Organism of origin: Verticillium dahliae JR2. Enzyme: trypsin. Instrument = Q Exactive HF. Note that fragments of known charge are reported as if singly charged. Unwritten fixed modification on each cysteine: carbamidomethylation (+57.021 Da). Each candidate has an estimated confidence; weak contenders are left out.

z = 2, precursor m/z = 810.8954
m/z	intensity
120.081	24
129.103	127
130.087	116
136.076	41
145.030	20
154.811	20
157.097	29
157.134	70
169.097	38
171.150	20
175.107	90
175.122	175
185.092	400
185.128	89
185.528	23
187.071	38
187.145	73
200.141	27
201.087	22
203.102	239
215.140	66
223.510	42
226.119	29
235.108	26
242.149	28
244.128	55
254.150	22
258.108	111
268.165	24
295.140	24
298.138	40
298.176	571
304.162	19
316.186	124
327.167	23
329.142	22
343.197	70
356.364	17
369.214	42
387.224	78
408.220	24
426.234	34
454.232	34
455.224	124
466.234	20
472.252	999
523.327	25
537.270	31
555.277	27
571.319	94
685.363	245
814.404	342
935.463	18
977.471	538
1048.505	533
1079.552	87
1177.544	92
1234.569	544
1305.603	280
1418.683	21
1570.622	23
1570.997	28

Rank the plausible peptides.
TTLAGEAYENVPAER
Posterior probability: 0.99
Lower-ranked matches: nothing close

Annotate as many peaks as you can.
ion	m/z
y1	175.122
y2	304.162
y4	472.252
y5	571.319
y6	685.363
y7	814.404
y8	977.471
y9	1048.505
y10	1177.544
y11	1234.569
y12	1305.603
y13	1418.683
b2	203.102
b3	316.186
b4	387.224
y4-NH3	455.224
b2-H2O	185.092
b3-H2O	298.176
b4-H2O	369.214
b5-H2O	426.234
b6-H2O	555.277
a2	175.107
LA-CO internal	157.134
PA internal	169.097
LA internal	185.128
GE internal	187.071
TL-CO internal	187.145
EA internal	201.087
TL internal	215.140
AY internal	235.108
LAG internal	242.149
AGE internal	258.108
VPA internal	268.165
PAE internal	298.138
TLAG internal	343.197
Y immonium	136.076

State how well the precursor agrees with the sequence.
Error in ppm: -1.8 (calculated m/z 810.8968).

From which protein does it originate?
Deubiquitination-protection protein dph1 (VDGE_00920, A0A444S9L7), residues 40 to 54 (not unique: other genes encoding it, 1).

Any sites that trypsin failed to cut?
No site was missed.